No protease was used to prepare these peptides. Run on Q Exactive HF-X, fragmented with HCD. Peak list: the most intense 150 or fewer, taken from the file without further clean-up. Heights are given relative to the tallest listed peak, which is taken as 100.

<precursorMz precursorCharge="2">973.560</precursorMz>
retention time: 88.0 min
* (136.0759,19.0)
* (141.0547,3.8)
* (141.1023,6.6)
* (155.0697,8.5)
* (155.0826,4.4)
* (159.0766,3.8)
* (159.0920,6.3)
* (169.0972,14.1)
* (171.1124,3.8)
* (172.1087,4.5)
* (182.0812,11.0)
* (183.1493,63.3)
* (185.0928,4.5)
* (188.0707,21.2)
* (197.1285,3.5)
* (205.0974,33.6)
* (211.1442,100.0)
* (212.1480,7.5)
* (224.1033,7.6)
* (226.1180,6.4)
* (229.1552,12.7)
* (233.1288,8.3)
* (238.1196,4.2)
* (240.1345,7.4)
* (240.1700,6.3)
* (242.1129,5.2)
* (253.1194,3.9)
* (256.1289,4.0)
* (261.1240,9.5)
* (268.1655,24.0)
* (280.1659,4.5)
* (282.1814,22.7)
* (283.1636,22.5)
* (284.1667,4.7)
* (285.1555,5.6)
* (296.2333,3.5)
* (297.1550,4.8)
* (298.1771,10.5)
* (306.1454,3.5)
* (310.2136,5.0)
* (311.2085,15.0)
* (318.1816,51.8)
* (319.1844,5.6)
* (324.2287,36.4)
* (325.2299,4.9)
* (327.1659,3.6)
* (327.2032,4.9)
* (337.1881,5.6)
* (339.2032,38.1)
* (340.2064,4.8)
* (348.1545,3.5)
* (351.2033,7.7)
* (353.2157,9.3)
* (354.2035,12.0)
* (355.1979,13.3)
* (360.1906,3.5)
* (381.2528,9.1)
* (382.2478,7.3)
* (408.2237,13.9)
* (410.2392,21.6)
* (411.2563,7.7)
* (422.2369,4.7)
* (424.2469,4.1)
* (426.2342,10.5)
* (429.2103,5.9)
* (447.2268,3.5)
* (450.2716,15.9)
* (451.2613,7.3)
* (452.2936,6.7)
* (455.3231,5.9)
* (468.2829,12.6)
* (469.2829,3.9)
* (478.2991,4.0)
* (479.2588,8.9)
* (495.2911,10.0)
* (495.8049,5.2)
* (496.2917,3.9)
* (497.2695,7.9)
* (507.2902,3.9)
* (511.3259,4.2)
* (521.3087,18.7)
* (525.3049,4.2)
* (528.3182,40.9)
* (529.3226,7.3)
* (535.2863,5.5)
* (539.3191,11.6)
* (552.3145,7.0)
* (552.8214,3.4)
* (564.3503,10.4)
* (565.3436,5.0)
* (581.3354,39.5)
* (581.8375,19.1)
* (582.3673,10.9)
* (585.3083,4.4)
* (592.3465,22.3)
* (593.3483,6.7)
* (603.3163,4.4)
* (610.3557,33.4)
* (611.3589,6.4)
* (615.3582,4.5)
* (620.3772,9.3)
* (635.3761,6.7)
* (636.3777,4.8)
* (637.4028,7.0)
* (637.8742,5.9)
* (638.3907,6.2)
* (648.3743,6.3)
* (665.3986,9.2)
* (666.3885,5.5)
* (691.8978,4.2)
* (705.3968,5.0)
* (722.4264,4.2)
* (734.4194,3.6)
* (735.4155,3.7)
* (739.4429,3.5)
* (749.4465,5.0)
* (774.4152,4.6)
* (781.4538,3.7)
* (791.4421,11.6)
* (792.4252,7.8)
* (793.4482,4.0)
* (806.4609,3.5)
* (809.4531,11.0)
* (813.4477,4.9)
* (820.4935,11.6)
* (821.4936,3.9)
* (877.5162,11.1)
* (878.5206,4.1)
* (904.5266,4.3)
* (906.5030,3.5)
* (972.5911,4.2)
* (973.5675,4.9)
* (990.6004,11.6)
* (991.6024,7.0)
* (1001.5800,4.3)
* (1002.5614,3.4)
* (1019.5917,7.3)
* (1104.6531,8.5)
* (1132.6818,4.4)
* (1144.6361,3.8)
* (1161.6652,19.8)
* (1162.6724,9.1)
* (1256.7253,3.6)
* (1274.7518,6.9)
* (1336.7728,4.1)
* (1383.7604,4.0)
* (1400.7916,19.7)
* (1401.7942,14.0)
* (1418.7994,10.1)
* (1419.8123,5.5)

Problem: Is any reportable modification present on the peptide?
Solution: No, none.

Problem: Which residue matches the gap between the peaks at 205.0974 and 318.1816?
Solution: The distance between the peaks is 113.0842, which fits the residue mass of leucine or isoleucine (L/I), 113.0841.

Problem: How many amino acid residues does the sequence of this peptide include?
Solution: Number of residues: 20.

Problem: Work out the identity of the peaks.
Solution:
  205.10 y1 +W
  318.18 y2 +L
  528.32 y4 +PL
  1336.77 y13
  169.10 b2 +AP
  226.12 b3 +G
  339.20 b4 +L
  410.24 b5 +A
  497.27 b6 +S
  610.36 b7 +L
  820.49 b9 +PL
  877.52 b10 +G
  990.60 b11 +L
  1161.67 b13 +NG
  1274.75 b14 +L
  1418.80 b16 +GS
  479.26 b6-H2O
  592.35 b7-H2O
  1144.64 b13-NH3
  1400.79 b16-H2O
  141.10 a2
  311.21 a4
  382.25 a5
  224.10 internal-GSP-H2O
  242.11 internal-GSP
  268.17 internal-PGL
  280.17 internal-SLP-H2O
  285.16 internal-GLN
  298.18 internal-SLP
  324.23 internal-LPL
  355.20 internal-LGSP
  381.25 internal-LPLG
  426.23 internal-PGLAS
  495.29 internal-PLGLN
  539.32 internal-PGLASL
  552.31 internal-PLGLNG
  159.09 immonium W
  319.18 y2 isotope
  325.23 internal-LPL isotope
  340.21 b4 isotope
  496.29 internal-PLGLN isotope
  529.32 y4 isotope
  593.35 b7-H2O isotope
  611.36 b7 isotope
  821.49 b9 isotope
  878.52 b10 isotope
  991.60 b11 isotope
  1162.67 b13 isotope
  1401.79 b16-H2O isotope
  1419.81 b16 isotope

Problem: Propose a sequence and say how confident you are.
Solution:
* APGLASLPLGLNGLGSPLLW (confident)

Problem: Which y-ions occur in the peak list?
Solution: y1, y2, y4 and y13.

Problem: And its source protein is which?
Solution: Uncharacterized protein (HERILL_LOCUS4005, A0A7R8UHS3), residues 90 to 109.